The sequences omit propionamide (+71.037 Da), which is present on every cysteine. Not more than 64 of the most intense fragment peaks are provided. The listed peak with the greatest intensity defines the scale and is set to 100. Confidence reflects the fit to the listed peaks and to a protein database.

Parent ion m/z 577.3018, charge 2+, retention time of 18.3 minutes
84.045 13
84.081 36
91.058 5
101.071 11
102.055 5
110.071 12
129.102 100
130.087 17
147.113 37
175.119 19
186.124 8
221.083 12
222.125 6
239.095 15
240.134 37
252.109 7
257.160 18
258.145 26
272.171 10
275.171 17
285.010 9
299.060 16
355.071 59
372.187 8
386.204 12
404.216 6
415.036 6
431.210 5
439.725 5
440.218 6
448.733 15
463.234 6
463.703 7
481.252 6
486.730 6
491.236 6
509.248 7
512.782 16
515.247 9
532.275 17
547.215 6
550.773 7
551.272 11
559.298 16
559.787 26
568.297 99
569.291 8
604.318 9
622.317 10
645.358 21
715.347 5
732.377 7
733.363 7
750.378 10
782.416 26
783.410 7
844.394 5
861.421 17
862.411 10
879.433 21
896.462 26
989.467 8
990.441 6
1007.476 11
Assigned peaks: 84.045 (Imm-E-H2O), 84.081 (Imm-K-NH3), 101.071 (Imm-Q), 102.055 (a1), 110.071 (Imm-H), 129.102 (y1-H2O), 130.087 (y1-NH3), 147.113 (y1), 240.134 (b2-H2O), 252.109 (internal NH), 257.160 (y2-H2O), 258.145 (b2), 275.171 (y2), 372.187 (b3), 386.204 (y3-H2O), 404.216 (y3), 431.210 (b7-H2O++), 439.725 (y7-H2O++), 440.218 (b7++), 448.733 (y7++), 481.252 (a4), 491.236 (b4-H2O), 509.248 (b4), 512.782 (y8++), 515.247 (y4-NH3), 532.275 (y4), 568.297 (prec-H2O++), 604.318 (b5-H2O), 645.358 (y5), 732.377 (b6-H2O), 733.363 (b6-NH3), 750.378 (b6), 782.416 (y6), 861.421 (b7-H2O), 862.411 (b7-NH3), 879.433 (b7), 896.462 (y7), 989.467 (b8-H2O), 1007.476 (b8)
Rank 1: EKNHLQEQK
Posterior probability: 0.99
Other possibilities: -
Modified residues: none
Calculated mass: 1152.5887 Da
Matched intensity: 71%
Bonds covered: 8 of 8
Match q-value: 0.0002
Protein match: Constitutive coactivator of PPAR-gamma-like protein 2 (FAM120C, Q9NX05)
Location: 1078-1086
Taxon: Homo sapiens
Residues whose order the peaks leave open: none

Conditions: Sample species: Homo sapiens. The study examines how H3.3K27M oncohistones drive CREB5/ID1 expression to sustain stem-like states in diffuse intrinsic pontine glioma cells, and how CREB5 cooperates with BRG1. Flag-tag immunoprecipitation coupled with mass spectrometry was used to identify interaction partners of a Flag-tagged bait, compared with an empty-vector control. Conditions of this sample: material: anti-Flag immunoprecipitate from whole-cell lysate; extract: Flag affinity pull-down, SDS-PAGE gel bands. Enzyme used for proteolysis: trypsin. Spectra were recorded on Q Exactive HF using HCD fragmentation.